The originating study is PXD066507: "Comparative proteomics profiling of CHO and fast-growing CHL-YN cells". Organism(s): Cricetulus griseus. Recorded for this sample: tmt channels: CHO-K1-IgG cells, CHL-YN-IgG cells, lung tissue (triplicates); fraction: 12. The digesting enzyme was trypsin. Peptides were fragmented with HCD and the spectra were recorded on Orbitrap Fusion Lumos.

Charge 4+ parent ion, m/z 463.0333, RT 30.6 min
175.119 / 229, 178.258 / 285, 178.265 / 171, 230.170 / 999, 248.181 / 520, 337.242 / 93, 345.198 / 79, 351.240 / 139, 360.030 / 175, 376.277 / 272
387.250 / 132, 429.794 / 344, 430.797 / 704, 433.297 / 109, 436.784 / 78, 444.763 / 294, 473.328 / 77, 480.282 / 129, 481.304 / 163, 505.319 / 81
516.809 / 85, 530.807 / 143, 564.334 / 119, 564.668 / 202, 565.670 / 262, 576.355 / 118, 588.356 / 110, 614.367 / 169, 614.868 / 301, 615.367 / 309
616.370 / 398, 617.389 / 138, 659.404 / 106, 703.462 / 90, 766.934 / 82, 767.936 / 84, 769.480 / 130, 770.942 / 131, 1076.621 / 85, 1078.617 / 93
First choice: (tmt)-AK(tmt)DDATLSGK(tmt)R [very strong]
PTMs: a TMT 6/10/11-plex tag on the N-terminus, a TMT 6/10/11-plex tag on K2 and a TMT 6/10/11-plex tag on K10 | Molecular formula: C71[13C]12H144N19[15N]3O24 | Monoisotopic mass: 1848.1037 Da | Explained intensity: 29% | Cleavages seen: 5 of 10 | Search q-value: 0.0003 | Stretches of unproven order: A1-D3, L7-K10
Ion assignments:
175.119 → y1
230.170 → whole tag
387.250 → b3 2+
436.784 → y6-H2O 2+
444.763 → b4 2+
480.282 → b5 2+
481.304 → y7 2+
530.807 → b6 2+
659.404 → y4-NH3
1076.621 → y8